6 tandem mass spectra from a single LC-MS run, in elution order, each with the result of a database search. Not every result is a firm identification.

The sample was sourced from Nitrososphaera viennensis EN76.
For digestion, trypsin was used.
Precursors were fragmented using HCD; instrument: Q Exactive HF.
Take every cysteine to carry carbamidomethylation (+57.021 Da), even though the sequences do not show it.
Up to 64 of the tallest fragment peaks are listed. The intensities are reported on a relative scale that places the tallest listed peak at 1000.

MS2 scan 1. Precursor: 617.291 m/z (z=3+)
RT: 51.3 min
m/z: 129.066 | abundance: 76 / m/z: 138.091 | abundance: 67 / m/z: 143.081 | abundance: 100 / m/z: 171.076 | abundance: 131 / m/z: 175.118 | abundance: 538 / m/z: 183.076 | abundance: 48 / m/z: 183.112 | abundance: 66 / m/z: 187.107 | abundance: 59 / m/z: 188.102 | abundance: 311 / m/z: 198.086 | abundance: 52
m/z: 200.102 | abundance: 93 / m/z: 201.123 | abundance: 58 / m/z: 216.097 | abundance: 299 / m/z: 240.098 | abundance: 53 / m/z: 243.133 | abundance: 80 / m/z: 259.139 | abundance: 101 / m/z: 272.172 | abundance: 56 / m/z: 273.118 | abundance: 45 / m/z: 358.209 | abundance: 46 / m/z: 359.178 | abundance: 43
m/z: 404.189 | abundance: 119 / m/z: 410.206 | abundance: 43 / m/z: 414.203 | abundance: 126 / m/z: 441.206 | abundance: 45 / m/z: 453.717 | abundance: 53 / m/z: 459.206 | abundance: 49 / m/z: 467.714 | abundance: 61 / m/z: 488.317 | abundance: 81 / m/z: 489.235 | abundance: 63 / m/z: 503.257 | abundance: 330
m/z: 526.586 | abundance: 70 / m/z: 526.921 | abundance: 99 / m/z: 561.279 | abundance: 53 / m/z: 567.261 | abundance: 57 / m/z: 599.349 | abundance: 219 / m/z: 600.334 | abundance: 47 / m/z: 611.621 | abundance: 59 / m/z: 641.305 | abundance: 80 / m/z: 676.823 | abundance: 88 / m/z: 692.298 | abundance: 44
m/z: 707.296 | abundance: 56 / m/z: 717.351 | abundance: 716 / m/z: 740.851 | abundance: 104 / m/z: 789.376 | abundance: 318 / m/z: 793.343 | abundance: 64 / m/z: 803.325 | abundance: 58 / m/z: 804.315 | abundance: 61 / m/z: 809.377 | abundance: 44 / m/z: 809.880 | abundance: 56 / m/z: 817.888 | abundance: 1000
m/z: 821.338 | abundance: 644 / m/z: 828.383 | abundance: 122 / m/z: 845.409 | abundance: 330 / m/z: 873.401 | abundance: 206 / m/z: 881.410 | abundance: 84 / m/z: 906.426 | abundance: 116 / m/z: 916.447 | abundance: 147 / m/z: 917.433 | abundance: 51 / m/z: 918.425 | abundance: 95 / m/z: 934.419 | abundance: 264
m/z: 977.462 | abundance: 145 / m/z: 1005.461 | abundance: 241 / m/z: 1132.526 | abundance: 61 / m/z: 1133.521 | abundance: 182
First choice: NTGPQATEIAQVDVNDR with a sodium ion in place of a proton (+21.982 Da) (unlocalised) (0.90)
Ions assigned: 175.118 y1, 188.102 a2, 198.086 b2-H2O, 200.102 int. QA, 216.097 b2, 273.118 b3, 359.178 y6++, 404.189 y3, 414.203 y7-H2O++, 503.257 y4, 526.586 y14+++, 526.921 y14+++ M+1, 611.621 p-NH3+++, 641.305 y11++, 676.823 y12++, 717.351 y6, 740.851 y13++, 789.376 y14++, 793.343 a8, 803.325 b8-H2O, 804.315 b8-NH3, 809.377 y15-NH3++, 809.880 y15-NH3++ M+1, 817.888 y15++, 821.338 b8, 828.383 y7-NH3, 845.409 y7, 906.426 a9, 916.447 y8, 934.419 b9, 977.462 a10, 1005.461 b10, 1133.521 b11

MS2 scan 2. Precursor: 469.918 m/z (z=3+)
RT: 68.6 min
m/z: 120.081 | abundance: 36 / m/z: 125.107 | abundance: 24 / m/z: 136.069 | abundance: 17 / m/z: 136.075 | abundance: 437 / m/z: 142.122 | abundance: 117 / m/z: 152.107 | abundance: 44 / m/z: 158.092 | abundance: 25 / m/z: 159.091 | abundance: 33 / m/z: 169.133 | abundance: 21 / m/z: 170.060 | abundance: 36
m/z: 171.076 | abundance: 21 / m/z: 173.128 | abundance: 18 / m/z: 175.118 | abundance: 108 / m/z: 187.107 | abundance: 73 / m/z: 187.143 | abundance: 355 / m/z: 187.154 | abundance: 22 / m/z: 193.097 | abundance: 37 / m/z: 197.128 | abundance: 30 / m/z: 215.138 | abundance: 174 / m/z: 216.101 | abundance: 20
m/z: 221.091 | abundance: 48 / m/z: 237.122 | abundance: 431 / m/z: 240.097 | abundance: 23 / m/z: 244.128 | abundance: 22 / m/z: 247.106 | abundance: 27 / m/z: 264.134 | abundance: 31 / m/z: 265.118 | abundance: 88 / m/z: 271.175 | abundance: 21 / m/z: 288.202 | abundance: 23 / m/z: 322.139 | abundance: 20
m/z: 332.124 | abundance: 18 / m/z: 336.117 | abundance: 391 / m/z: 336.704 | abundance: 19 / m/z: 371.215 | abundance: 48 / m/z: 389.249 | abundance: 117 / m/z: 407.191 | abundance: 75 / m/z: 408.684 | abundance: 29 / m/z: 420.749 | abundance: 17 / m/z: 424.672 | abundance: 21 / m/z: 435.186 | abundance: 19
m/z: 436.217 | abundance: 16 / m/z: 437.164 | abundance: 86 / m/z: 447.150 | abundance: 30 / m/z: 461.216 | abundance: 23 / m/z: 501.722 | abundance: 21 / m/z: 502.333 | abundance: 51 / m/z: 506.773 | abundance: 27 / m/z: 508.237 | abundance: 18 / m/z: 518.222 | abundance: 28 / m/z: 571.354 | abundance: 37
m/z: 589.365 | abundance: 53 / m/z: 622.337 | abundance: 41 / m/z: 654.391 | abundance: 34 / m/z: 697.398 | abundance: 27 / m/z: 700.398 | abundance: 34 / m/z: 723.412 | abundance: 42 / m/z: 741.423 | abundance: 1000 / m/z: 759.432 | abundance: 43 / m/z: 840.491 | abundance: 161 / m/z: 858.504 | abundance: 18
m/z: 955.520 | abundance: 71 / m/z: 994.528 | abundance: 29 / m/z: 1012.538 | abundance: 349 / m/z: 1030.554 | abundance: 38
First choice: ITYGDVST[Dehydrated]SITLR (0.85); something else (0.15)
Theoretical neutral mass: 1406.7405 Da
Matched intensity: 83%
Bond coverage: 10 of 12
Order taken from the database: I1-T2, G4-D5
Ions assigned: 136.075 Imm-Y, 158.092 y1-NH3, 171.076 int. ST[Dehydrated], 175.118 y1, 187.107 int. VS, 187.143 a2, 193.097 int. YG-CO, 197.128 b2-H2O, 215.138 b2, 221.091 int. YG, 237.122 int. TY-CO, 247.106 int. TY-H2O, 265.118 int. TY, 271.175 y2-NH3, 288.202 y2, 322.139 int. TYG, 336.117 int. YGD, 336.704 y6++, 371.215 y7-H2O++, 389.249 y3, 420.749 y8-H2O++, 435.186 int. YGDV, 437.164 int. TYGD, 502.333 y4, 506.773 y10-H2O++, 571.354 y5-H2O, 589.365 y5, 654.391 y6-H2O, 741.423 y7-H2O, 759.432 y7, 840.491 y8-H2O, 858.504 y8, 955.520 y9-H2O, 1012.538 y10-H2O, 1030.554 y10

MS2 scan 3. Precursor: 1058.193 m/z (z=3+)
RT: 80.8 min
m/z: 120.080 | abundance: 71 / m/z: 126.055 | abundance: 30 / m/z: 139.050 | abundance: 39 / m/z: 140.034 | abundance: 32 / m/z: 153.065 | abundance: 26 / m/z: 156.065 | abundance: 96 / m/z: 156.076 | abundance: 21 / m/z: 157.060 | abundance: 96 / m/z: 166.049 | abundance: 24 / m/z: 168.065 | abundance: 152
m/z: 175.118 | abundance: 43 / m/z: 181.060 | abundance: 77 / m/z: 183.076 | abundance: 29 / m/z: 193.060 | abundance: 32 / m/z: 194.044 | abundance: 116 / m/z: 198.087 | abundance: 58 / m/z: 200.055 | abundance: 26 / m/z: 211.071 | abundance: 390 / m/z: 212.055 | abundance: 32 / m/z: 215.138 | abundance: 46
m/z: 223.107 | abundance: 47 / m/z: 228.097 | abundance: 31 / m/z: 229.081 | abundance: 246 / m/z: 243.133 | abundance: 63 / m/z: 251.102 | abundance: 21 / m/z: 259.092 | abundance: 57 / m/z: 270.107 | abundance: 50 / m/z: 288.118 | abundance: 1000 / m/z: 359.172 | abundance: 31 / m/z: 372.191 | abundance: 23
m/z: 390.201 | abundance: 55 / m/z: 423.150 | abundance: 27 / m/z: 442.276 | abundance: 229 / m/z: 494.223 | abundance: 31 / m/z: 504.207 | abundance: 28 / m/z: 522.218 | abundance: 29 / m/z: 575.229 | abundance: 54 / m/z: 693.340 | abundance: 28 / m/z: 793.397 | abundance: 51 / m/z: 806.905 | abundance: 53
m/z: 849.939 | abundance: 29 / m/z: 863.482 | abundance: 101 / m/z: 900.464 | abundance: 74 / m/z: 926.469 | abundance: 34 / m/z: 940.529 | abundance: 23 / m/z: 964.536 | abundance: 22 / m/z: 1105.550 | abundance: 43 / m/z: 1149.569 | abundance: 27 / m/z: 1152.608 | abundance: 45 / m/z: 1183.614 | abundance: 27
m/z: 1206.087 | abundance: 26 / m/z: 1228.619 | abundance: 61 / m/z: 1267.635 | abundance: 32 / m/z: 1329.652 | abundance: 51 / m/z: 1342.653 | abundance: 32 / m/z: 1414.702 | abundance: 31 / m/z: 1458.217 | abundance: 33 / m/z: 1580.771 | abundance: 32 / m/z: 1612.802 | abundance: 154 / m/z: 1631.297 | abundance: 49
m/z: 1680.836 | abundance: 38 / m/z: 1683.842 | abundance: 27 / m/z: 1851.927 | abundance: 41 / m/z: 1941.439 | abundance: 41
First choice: ELFVTTANSPFNPAAPTFDSTTPANAHVVR (0.90)
Theoretical neutral mass: 3171.5625 Da
Matched intensity: 21%
Bond coverage: 14 of 29
Order taken from the database: E1-L2, T5-A7, N8-S9, P10-N12, P13-A14, P16-T17, S20-T21, P23-V29
Ions assigned: 120.080 Imm-F, 175.118 y1, 215.138 a2, 243.133 b2, 359.172 int. PFN, 372.191 b3-H2O, 390.201 b3, 806.905 y15++, 863.482 y8, 926.469 y18++, 964.536 y9, 1105.550 y21++, 1152.608 y11, 1206.087 y23++, 1267.635 y12, 1342.653 y26++, 1414.702 y13, 1612.802 y15, 1683.842 y16, 1851.927 y18

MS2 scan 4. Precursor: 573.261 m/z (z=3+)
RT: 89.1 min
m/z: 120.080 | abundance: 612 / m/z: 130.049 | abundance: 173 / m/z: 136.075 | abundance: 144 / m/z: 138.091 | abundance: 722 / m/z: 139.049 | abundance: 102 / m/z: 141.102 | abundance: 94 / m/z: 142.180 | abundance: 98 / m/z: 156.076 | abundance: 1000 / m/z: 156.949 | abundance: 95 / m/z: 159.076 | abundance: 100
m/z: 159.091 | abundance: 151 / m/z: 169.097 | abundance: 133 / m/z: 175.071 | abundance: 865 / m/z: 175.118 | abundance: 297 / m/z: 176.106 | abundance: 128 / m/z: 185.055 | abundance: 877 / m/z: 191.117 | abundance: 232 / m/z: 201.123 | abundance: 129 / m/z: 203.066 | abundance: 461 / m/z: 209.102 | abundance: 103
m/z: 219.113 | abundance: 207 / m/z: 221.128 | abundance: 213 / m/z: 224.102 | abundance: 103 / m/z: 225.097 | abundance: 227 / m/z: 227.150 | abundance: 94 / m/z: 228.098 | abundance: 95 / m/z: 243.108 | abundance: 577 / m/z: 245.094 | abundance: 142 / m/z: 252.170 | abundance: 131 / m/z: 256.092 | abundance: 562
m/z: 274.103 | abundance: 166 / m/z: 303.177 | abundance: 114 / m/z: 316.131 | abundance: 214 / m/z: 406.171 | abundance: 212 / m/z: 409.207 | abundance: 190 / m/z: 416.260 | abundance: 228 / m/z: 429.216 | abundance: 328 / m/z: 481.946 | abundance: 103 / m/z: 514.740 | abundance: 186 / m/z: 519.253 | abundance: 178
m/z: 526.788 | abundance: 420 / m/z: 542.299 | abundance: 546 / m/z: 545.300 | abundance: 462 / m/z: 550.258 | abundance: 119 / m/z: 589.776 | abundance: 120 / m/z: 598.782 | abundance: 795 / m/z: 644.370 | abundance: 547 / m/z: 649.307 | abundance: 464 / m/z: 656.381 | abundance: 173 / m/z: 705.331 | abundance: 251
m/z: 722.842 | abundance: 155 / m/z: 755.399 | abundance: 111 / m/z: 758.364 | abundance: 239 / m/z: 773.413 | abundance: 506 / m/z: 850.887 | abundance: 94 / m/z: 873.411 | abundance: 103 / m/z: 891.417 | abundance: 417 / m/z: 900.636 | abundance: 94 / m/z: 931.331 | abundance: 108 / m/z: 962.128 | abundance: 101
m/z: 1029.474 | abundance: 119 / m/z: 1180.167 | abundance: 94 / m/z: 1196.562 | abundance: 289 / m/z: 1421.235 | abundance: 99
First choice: DSAFTPAHWWLYSH (0.99)
Theoretical neutral mass: 1716.7685 Da
Matched intensity: 58%
Bond coverage: 12 of 13
Order taken from the database: D1-S2
Ions assigned: 120.080 Imm-F, 136.075 Imm-Y, 141.102 int. PA-CO, 156.076 y1, 159.076 int. SA, 159.091 Imm-W, 169.097 int. PA, 175.071 a2, 185.055 b2-H2O, 191.117 int. AF-CO, 203.066 b2, 209.102 int. AH, 219.113 int. AF, 225.097 y2-H2O, 243.108 y2, 256.092 b3-H2O, 274.103 b3, 406.171 y3, 514.740 y7++, 519.253 y4, 550.258 y8++, 589.776 y9-H2O++, 598.782 y9++, 649.307 y10++, 705.331 y5, 722.842 y11++, 758.364 y12++, 873.411 y6-H2O, 891.417 y6, 1196.562 y9

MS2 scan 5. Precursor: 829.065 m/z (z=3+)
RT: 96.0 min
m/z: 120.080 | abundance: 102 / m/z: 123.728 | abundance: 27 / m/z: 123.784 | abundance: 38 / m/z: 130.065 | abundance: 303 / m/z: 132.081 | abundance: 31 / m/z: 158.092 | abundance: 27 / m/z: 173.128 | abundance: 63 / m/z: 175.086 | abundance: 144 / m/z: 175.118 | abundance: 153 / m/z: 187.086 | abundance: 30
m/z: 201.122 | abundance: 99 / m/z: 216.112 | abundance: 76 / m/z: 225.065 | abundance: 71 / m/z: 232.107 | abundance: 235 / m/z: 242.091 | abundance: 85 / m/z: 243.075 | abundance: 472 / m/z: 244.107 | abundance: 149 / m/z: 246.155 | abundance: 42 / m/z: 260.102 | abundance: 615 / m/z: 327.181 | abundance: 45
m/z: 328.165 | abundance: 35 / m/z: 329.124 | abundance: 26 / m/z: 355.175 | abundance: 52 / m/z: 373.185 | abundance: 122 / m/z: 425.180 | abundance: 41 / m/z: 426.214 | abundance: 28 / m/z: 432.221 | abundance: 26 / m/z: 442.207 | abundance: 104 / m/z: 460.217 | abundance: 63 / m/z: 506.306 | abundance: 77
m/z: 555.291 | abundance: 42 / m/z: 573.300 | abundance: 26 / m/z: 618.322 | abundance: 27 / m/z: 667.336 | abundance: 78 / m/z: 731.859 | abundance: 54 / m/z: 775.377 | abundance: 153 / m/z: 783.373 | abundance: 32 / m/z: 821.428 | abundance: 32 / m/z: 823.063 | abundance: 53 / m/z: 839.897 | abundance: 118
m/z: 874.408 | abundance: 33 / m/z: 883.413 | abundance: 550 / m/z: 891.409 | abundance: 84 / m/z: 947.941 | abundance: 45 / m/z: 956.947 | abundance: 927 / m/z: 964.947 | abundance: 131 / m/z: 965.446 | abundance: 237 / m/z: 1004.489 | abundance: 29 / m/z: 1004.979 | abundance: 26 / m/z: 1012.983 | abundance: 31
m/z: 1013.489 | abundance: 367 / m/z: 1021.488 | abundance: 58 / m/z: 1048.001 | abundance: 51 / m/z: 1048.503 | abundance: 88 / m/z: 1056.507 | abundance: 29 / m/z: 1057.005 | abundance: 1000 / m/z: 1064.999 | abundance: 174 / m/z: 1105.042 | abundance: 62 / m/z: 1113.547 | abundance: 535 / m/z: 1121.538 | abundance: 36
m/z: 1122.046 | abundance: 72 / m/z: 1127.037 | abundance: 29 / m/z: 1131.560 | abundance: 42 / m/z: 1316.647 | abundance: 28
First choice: GW[Oxidation]LSLFSESENAGNRWEFLAR (0.75); something else (0.25)
Ions assigned: 120.080 Imm-F, 158.092 y1-NH3, 173.128 int. LS-CO, 175.118 y1, 201.122 int. LS, 232.107 a2, 242.091 b2-H2O, 246.155 y2, 260.102 b2, 355.175 b3-H2O, 373.185 b3, 432.221 a4, 442.207 b4-H2O, 460.217 b4, 506.306 y4, 555.291 b5-H2O, 573.300 b5, 618.322 y5-NH3, 667.336 y11++, 731.859 y12++, 775.377 y13++, 821.428 y6, 823.063 p-H2O+++, 839.897 y14++, 874.408 y15-H2O++, 883.413 y15++, 947.941 y16-H2O++, 956.947 y16++, 1004.489 y17-H2O++, 1004.979 y17-NH3++, 1013.489 y17++, 1048.001 y18-H2O++, 1048.503 y18-H2O++ M+1, 1057.005 y18++, 1105.042 y19-NH3++, 1113.547 y19++, 1131.560 y9-NH3, 1316.647 y11-NH3

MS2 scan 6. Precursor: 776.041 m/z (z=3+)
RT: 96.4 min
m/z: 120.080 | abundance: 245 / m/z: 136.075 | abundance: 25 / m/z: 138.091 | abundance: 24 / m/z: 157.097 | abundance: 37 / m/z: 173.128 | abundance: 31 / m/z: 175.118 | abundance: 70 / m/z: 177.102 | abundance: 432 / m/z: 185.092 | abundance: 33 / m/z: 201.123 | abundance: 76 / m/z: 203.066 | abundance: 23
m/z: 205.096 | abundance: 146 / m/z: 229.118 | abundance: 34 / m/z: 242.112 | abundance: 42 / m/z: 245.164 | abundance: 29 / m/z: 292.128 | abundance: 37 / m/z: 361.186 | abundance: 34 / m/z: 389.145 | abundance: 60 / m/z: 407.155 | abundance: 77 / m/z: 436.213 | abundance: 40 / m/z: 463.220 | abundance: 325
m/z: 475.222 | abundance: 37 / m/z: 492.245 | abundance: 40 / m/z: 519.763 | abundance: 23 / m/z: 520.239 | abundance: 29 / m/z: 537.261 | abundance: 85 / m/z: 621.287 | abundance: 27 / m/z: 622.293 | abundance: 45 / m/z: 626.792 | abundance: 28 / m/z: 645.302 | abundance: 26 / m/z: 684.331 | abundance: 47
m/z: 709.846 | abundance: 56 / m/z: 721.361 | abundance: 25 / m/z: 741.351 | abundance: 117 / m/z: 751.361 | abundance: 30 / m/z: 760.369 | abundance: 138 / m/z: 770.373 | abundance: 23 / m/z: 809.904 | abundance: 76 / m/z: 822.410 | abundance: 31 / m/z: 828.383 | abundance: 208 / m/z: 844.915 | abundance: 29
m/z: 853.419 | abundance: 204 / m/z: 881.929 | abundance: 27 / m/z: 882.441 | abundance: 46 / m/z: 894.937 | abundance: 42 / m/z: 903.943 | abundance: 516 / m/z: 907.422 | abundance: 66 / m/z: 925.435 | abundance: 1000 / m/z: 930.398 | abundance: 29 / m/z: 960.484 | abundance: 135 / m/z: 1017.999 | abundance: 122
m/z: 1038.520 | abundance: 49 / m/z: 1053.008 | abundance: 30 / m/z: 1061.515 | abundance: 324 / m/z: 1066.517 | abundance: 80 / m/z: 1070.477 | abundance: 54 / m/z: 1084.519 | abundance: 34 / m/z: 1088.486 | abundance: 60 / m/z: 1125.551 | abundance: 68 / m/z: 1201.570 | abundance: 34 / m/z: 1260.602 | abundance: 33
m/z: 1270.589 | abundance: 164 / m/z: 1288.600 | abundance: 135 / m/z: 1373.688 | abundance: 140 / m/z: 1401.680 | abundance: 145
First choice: no peptide assigned